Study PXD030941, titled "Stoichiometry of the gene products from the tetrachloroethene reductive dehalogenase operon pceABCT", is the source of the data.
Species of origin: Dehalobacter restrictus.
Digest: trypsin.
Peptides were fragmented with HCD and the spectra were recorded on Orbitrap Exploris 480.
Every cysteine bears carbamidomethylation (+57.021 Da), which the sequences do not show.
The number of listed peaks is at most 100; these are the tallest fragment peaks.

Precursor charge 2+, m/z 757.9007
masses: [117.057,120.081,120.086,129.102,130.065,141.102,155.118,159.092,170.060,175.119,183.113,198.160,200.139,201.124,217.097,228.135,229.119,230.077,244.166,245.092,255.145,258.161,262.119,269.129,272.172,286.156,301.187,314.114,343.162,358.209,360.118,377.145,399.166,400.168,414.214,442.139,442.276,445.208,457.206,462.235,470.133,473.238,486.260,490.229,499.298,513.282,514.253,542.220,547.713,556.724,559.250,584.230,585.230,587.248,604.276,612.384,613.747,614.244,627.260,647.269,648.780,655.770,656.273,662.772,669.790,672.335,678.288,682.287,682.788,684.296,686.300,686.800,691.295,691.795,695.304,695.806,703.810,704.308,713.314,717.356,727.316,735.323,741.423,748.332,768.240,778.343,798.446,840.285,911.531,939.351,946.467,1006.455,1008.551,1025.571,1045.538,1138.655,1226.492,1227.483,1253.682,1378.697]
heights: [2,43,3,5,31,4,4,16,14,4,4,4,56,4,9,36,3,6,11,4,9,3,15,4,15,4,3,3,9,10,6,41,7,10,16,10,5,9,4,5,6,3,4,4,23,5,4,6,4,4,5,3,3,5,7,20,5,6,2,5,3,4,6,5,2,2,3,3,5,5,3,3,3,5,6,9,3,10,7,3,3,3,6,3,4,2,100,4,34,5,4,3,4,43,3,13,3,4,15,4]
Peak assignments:
120.081	imm(F)
175.119	y(1)
200.139	int LN-CO
201.124	int DL-CO
228.135	int LN
229.119	int DL
230.077	int ND
245.092	b(2)-NH3
255.145	y(2)-NH3
262.119	b(2)
272.172	y(2)
343.162	int NDL
360.118	b(3)-NH3
377.145	b(3)
442.276	y(4)
457.206	int NDLN
462.235	a(4)
490.229	b(4)
499.298	y(5)
587.248	b(5)-NH3
604.276	b(5)
612.384	y(6)
717.356	b(6)
741.423	y(7)
798.446	y(8)
911.531	y(9)
1008.551	y(10)-NH3
1025.571	y(10)
1138.655	y(11)
1253.682	y(12)
Peptide: FNDLNIGEIGGLPR (prob. 99%)
Elemental formula: C67H107N19O21 | Precursor error: -1.3 ppm | Protein's organism: Dehalobacter restrictus | Neutral mass: 1513.787 Da | Order not fixed by the main ion series: F1-N2, G11-L12